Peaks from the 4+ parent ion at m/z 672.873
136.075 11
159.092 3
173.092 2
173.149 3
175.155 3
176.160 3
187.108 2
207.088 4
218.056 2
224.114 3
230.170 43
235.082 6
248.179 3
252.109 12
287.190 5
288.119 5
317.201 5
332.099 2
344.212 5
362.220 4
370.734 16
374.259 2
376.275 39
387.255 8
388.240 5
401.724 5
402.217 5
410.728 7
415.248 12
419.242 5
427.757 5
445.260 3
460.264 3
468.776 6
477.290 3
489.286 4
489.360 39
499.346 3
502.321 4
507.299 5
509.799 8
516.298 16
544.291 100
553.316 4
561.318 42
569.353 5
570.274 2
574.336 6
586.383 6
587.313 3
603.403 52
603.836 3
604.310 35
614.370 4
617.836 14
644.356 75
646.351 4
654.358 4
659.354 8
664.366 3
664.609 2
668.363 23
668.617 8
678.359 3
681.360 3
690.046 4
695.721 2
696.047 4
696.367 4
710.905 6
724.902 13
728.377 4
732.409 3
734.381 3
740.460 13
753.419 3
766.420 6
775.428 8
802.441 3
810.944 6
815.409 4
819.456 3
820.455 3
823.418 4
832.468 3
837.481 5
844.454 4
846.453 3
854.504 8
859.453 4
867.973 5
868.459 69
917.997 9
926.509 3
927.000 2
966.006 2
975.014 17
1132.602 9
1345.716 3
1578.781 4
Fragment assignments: y(1) +K[+229.1629] at 376.28, y(2) +L at 489.36, y(3) +N at 603.40, y(4) +H at 740.46, y(4)(2+) at 370.73, y(5) +N at 854.50, y(5)(2+) at 427.76, y(6)(2+) +V at 477.29, y(15)(3+) at 695.72, b(1) +[+229.1629]-S at 317.20, b(2) +A at 388.24, b(3) +T at 489.29, b(4) +N[+0.9840] at 604.31, b(6)(2+) +GK[+229.1629] at 509.80, b(7)(2+) +S at 553.32, b(8)(2+) +E at 617.84, b(9)(2+) +T at 668.36, b(10)(2+) +I at 724.90, b(11)(2+) +T at 775.43, b(12)(2+) +A at 810.94, b(13)(2+) +D at 868.46, b(14)(2+) +V at 918.00, b(15)(2+) +N at 975.01, y(4)-17(2+) at 362.22, y(5)-17 at 837.48, y(5)-17(2+) at 419.24, y(6)-17(2+) at 468.78, y(8)-18(2+) at 561.32, b(9)-18(2+) at 659.35, b(11)-18(2+) at 766.42, b(13)-18(2+) at 859.45, b(15)-18(2+) at 966.01, precursor-17(4+) at 668.62, int AT at 173.09, int NH-28 at 224.11, int NH at 252.11, int ATN[+0.9840] at 288.12, int GK[+229.1629]S at 502.32, int K[+229.1629]SE at 574.34, intact tag at 230.17
Likeliest peptide: [+229.1629]-SATN[+0.9840]GK[+229.1629]SETITADVNHNLK[+229.1629]
Confidence in the match: 0.99
Next best: none found
Mods: a TMT 6/10/11-plex tag on the N-terminus, deamidation on N4, a TMT 6/10/11-plex tag on K6 and a TMT 6/10/11-plex tag on K19; Formula: C106[13C]12H197N28[15N]3O39; Explained intensity: 57%; Backbone bonds with an ion: 17 of 18; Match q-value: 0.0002; Source protein: UDP-N-acetylhexosamine pyrophosphorylase (UAP1, Q16222); Organism: Homo sapiens; Neutral mass: 2687.463 Da; Order not shown by the fragments: G5-K6

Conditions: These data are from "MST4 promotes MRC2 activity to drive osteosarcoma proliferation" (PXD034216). Material from Homo sapiens was analysed. The protein sample was treated with trypsin for digestion. Fragmentation was carried out by HCD, with Orbitrap Fusion as the instrument.